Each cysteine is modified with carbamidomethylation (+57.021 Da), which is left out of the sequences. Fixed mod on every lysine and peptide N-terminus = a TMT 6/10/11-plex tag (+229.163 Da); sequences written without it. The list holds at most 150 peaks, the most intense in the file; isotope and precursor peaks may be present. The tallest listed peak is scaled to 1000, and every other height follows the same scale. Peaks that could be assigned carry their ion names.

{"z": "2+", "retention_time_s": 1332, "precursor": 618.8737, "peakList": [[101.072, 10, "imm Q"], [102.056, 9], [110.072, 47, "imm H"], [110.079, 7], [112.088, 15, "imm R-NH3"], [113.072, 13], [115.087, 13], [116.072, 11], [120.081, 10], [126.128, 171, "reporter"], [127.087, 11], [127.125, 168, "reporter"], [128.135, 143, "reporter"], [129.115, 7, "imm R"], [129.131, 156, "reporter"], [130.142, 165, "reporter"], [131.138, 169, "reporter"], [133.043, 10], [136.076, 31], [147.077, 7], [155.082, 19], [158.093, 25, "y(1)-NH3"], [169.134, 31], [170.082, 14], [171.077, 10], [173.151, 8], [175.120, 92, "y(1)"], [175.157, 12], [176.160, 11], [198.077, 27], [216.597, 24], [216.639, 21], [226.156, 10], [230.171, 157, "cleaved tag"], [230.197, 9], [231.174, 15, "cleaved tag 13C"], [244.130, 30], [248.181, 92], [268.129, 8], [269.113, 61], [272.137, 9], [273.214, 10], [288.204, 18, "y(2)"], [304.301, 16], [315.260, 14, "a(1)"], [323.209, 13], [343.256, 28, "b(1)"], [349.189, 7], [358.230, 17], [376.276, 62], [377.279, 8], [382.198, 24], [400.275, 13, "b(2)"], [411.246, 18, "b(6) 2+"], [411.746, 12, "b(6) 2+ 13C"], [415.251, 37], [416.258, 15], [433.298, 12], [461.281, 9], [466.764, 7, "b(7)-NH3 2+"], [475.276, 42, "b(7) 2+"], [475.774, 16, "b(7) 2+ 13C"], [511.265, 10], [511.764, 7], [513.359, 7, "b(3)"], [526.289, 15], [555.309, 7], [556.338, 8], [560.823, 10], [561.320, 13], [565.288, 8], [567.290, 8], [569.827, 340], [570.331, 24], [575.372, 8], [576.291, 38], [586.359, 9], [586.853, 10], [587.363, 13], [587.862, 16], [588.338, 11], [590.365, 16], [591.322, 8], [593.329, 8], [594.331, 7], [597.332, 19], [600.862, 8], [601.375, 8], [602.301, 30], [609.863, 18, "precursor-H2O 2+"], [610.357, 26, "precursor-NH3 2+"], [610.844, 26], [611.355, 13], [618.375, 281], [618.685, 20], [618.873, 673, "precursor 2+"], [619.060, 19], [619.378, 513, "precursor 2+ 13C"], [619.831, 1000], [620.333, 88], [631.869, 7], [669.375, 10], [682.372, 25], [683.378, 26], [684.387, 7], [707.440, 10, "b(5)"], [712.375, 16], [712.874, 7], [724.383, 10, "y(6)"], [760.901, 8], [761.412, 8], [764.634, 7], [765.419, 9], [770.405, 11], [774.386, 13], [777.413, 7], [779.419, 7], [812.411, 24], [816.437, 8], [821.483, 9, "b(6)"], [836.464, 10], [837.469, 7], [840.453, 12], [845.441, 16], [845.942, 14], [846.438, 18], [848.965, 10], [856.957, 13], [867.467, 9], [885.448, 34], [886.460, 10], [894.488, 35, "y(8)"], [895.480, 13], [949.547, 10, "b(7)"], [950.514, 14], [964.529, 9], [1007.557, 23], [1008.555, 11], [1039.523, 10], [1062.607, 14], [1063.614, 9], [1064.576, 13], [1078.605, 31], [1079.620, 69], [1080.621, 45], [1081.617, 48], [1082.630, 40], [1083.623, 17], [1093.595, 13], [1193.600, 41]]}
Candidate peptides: {"LGLGHNQIR": "99%"}
Modified residues: only the fixed ones; Chemical formula: C51[13C]4H94N17[15N]O14; Precursor error: +2.2 ppm; Intensity explained: 44%; Backbone bonds with an ion: 7 of 8; Taxon: Rattus norvegicus; Measured neutral mass: 1235.733 Da; Order not shown by the fragments: G4-H5

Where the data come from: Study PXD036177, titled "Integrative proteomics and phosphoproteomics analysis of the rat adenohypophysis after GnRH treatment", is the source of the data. Sampled organism(s): Rattus norvegicus. Conditions of this sample: material: adenohypophysis; multiplexed conditions: negative control and GnRH (gonadorelin) treated. Proteins were subjected to digestion with trypsin. Fragmentation by HCD; spectra measured on Q Exactive HF.